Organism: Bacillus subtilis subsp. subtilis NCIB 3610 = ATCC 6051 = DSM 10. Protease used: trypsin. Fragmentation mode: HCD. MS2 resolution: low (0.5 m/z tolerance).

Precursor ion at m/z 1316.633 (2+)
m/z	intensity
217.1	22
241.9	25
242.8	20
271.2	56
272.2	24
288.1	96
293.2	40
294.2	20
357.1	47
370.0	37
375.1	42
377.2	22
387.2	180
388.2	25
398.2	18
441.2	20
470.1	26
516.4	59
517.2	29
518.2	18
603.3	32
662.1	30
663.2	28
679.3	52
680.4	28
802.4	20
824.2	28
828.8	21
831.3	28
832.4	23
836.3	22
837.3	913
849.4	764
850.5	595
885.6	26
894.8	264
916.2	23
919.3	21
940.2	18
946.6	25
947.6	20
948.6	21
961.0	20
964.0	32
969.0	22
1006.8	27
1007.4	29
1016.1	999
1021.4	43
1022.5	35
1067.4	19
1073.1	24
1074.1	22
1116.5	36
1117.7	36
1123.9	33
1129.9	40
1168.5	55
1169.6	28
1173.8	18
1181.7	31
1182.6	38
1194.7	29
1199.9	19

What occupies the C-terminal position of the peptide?
R, that is, arginine.

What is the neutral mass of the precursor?
By the relation M = (m/z − 1.00728) × 2, M is 2631.251 Da.

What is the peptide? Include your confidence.
* SEASIDLEDRGYQFGDGIYEVIR, probability 99%

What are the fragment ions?
217.1 is b2, 288.1 is y2 or b3, 357.1 is b4-H2O, 375.1 is b4, 387.2 is y3, 388.2 is y3 isotope, 516.4 is y4, 603.3 is b6, 679.3 is y5, 680.4 is y5 isotope, 831.3 is y7-H2O, 837.3 is y14^2, 849.4 is y7, 894.8 is y15^2, 1021.4 is y9, 1022.5 is y9 isotope, 1116.5 is b10, 1168.5 is y10, 1169.6 is y10 isotope

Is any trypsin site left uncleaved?
The enzyme failed to cut after R10, giving a count of 1.

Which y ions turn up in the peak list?
y3, y4, y5, y7, y9, y10, y14 and y15.

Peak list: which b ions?
b2, b4, b6 and b10.

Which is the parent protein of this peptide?
D-alanine aminotransferase (dat, O07597), residues 13 to 35.